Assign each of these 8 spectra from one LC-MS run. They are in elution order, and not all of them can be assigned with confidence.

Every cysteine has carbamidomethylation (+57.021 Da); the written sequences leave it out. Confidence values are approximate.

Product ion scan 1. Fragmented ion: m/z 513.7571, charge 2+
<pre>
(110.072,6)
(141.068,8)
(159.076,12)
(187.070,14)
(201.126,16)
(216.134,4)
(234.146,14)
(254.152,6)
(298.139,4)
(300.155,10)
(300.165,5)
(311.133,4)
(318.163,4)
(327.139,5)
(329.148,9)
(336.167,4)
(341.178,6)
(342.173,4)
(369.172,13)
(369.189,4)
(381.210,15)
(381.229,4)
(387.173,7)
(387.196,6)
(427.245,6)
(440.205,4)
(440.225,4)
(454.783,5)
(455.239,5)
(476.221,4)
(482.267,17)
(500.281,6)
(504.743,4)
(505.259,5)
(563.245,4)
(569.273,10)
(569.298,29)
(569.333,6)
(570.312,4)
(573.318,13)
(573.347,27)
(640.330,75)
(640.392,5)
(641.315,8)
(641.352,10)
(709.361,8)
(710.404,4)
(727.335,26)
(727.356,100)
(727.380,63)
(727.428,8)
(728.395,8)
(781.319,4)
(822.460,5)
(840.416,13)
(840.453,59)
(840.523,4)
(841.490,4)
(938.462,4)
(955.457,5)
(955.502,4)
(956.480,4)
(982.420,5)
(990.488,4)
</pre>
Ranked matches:
  ADLSASTFSK, probability 99%
Intensity explained: 49%
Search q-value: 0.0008
Precursor neutral mass: 1025.500 Da
Interpreted peaks: 159.076 is a2, 187.070 is b2, 216.134 is y2-H2O, 234.146 is y2, 300.155 is b3, 369.172 is b4-H2O, 381.210 is y3, 482.267 is y4, 569.298 is y5, 640.330 is y6, 709.361 is y7-H2O, 727.356 is y7, 840.453 is y8, 938.462 is y9-NH3, 955.457 is y9

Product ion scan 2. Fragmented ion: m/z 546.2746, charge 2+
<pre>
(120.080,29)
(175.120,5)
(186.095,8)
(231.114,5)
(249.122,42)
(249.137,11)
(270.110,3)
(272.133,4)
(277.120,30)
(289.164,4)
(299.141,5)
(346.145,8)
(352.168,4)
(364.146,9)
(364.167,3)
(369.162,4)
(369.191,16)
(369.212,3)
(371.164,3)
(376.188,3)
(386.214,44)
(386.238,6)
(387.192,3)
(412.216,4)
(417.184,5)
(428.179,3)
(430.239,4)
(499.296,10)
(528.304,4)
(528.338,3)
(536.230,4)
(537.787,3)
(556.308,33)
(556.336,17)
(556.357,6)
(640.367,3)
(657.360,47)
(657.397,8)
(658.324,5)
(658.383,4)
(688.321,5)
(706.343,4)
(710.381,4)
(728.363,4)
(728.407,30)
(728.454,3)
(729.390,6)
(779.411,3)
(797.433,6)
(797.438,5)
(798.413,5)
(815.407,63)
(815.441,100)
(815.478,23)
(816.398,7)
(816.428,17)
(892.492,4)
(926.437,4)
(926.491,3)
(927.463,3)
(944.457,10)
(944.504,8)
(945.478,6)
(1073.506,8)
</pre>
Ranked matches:
  FESATGLPNR, probability 50%
  FESATGIPNR, probability 50%
Precursor neutral mass: 1090.535 Da
Interpreted peaks, assuming the first: 120.080 is F immonium, 175.120 is y1, 249.122 is a2, 272.133 is y2-NH3, 277.120 is b2, 289.164 is y2, 346.145 is b3-H2O, 364.146 is b3, 369.191 is y3-NH3, 369.212 is internal TGLP, 386.214 is y3, 417.184 is b4-H2O, 499.296 is y4, 536.230 is b5, 657.360 is y6, 688.321 is b7-H2O, 706.343 is b7, 710.381 is y7-H2O, 728.407 is y7, 797.433 is y8-H2O, 798.413 is y8-NH3, 815.441 is y8, 927.463 is y9-NH3

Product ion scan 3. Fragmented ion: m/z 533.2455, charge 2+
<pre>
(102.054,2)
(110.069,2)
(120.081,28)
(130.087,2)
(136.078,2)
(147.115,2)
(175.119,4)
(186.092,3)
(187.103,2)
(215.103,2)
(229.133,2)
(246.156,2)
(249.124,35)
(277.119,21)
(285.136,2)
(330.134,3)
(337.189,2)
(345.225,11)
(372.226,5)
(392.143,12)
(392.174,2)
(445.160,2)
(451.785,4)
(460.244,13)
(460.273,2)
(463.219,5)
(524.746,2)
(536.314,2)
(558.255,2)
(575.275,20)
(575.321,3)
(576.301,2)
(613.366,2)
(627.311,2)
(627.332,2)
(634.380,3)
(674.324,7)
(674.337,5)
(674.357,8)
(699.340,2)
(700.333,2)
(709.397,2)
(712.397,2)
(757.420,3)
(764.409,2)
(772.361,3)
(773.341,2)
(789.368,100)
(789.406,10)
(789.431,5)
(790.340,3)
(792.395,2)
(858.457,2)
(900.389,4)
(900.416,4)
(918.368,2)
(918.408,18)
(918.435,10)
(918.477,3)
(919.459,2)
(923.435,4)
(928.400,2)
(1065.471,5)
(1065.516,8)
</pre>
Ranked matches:
  FEDVDDVAR, probability 99%
Intensity explained: 66%
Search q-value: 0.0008
Precursor neutral mass: 1064.476 Da
Interpreted peaks: 102.054 is E immonium, 120.081 is F immonium, 175.119 is y1, 215.103 is internal DV, 229.133 is y2-NH3, 246.156 is y2, 249.124 is a2, 277.119 is b2, 345.225 is y3, 392.143 is b3, 460.244 is y4, 558.255 is y5-NH3, 575.275 is y5, 674.337 is y6, 772.361 is y7-NH3, 789.368 is y7, 900.416 is y8-H2O, 918.408 is y8

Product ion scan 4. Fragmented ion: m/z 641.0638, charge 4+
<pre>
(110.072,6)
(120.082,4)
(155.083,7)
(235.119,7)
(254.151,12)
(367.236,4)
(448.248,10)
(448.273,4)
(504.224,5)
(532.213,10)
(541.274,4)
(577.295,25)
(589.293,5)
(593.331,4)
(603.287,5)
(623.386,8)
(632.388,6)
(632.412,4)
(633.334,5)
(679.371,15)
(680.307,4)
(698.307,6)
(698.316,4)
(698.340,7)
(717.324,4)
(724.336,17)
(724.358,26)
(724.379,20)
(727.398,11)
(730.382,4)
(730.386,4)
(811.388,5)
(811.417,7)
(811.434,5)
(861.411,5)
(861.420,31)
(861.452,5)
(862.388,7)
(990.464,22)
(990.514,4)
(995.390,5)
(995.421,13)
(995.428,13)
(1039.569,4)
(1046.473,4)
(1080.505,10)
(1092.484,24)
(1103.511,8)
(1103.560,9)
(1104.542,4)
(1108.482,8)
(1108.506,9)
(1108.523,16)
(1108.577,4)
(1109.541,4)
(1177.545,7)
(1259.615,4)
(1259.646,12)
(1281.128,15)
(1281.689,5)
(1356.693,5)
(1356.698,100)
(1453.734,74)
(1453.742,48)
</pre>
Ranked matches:
  (-17.03)-QADPHGKYDLPPGVLEHFETATR, probability 99%
Intensity explained: 41%
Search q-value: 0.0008
Precursor neutral mass: 2560.226 Da
Interpreted peaks: 110.072 is H immonium, 120.082 is F immonium, 155.083 is a2, 254.151 is internal PGV, 367.236 is internal PGVL, 448.248 is y4, 532.213 is b5, 577.295 is y5, 593.331 is internal PPGVLE, 603.287 is b11(2+), 633.334 is internal PGVLEH, 680.307 is b13(2+), 717.324 is b7, 724.358 is y6, 861.420 is y7, 862.388 is b8-H2O, 990.464 is y8, 995.421 is b9, 1080.505 is a10, 1103.560 is y9, 1108.506 is b10, 1259.646 is y11, 1281.128 is precursor(2+), 1356.693 is y12, 1453.742 is y13

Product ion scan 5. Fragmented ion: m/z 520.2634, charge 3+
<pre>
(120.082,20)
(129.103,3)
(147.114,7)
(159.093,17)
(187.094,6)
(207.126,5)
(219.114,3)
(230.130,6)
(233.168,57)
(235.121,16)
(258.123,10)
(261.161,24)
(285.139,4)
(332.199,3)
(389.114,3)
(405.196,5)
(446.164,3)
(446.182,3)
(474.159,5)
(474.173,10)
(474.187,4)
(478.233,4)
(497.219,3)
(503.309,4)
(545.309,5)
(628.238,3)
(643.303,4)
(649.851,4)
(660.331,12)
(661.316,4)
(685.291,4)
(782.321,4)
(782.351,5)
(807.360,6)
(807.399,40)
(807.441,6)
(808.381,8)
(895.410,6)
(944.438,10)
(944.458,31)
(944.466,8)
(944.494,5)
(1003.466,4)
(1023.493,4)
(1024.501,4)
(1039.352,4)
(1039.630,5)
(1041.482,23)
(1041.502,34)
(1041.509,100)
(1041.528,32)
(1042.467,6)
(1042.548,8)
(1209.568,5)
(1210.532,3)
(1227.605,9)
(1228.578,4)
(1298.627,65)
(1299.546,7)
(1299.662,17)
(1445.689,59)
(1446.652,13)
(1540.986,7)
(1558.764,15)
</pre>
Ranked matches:
  IFAWPHFDNNGIK, probability 99%
Intensity explained: 62%
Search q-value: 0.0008
Precursor neutral mass: 1557.768 Da
Interpreted peaks: 120.082 is F immonium, 129.103 is y1-H2O, 147.114 is y1, 159.093 is W immonium, 207.126 is internal PH-CO, 219.114 is internal FA, 230.130 is internal AW-CO, 233.168 is a2, 235.121 is internal PH, 258.123 is internal AW, 261.161 is b2, 332.199 is b3, 545.309 is y5, 643.303 is y6-NH3, 660.331 is y6, 807.399 is y7, 944.458 is y8, 1023.493 is y9-H2O, 1024.501 is y9-NH3, 1041.509 is y9, 1209.568 is y10-H2O, 1227.605 is y10, 1298.627 is y11, 1445.689 is y12

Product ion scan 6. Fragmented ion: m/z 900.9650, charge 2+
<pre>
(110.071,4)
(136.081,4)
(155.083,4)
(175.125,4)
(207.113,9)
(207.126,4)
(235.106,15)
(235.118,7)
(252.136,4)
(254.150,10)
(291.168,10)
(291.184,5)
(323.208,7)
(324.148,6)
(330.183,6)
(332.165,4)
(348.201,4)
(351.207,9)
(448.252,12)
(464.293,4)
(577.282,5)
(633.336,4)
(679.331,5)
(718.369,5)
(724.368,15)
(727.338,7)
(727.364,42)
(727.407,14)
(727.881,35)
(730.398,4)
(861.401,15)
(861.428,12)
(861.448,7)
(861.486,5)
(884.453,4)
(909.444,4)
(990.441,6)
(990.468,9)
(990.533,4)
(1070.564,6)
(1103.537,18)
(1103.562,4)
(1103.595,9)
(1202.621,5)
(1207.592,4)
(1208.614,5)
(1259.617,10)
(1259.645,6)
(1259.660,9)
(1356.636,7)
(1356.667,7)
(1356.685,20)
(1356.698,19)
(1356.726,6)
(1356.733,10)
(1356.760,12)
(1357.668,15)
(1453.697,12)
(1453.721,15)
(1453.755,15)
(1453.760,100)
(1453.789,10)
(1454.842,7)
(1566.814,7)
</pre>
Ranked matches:
  YALPPGVLEHFETATR, probability 99%
Intensity explained: 39%
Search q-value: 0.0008
Precursor neutral mass: 1799.915 Da
Interpreted peaks: 110.071 is H immonium, 207.113 is a2, 235.106 is b2, 252.136 is internal PPG, 254.150 is internal PGV, 330.183 is b3-H2O, 351.207 is internal PPGV, 448.252 is y4, 633.336 is internal PGVLEH, 718.369 is y13-H2O(2+), 724.368 is y6, 727.364 is y13(2+), 727.881 is b13(2+), 861.428 is y7, 990.468 is y8, 1103.537 is y9, 1202.621 is y10, 1259.645 is y11, 1356.685 is y12, 1453.755 is y13, 1566.814 is y14

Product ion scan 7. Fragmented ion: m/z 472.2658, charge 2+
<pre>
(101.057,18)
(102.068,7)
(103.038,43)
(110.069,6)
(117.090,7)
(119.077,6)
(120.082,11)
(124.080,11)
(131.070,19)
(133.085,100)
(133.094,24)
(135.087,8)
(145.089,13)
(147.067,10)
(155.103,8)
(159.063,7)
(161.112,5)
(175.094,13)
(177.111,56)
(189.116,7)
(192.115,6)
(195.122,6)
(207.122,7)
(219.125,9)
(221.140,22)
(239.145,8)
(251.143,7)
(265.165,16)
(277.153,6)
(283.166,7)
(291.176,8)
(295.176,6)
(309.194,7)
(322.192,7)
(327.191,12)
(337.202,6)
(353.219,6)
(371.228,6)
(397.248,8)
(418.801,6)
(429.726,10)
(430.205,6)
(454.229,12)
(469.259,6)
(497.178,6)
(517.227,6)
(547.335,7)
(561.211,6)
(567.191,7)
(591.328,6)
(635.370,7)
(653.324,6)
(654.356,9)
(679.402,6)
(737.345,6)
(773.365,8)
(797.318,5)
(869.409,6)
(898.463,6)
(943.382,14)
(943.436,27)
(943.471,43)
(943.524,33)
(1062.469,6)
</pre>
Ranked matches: not identified
Precursor neutral mass: 942.517 Da

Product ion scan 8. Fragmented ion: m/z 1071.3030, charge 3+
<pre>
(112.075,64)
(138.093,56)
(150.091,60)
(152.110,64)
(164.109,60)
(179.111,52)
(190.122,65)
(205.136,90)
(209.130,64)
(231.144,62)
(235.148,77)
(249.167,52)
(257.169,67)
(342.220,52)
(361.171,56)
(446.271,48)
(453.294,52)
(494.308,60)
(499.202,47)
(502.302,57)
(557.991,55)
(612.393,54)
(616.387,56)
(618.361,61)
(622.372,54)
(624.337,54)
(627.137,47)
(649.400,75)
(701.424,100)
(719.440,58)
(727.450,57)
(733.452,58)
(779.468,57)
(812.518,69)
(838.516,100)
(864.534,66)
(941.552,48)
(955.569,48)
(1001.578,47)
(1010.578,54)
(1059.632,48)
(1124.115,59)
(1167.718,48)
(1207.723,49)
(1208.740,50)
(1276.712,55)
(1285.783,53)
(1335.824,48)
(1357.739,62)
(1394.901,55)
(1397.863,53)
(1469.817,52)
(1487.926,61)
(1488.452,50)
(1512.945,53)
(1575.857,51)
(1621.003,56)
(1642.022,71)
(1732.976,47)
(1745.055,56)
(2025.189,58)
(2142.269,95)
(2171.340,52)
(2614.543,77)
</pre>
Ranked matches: not identified
Precursor neutral mass: 3210.887 Da

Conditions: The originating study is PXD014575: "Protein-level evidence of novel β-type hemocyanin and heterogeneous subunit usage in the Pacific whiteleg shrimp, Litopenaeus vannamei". Taxon: Penaeus vannamei. Hemolymph hemocyanin dodecamer and hexamer fractions were separated by size-exclusion HPLC, reduced with DTT, alkylated with iodoacetic acid, digested with trypsin and cleaned on Strata-X SPE. Nano C18 LC was run on a TripleTOF 5600 in positive data-dependent acquisition mode. Sample conditions: material: hemolymph. Digestion of the proteins employed trypsin. Mass spectrometer used: TripleTOF 5600.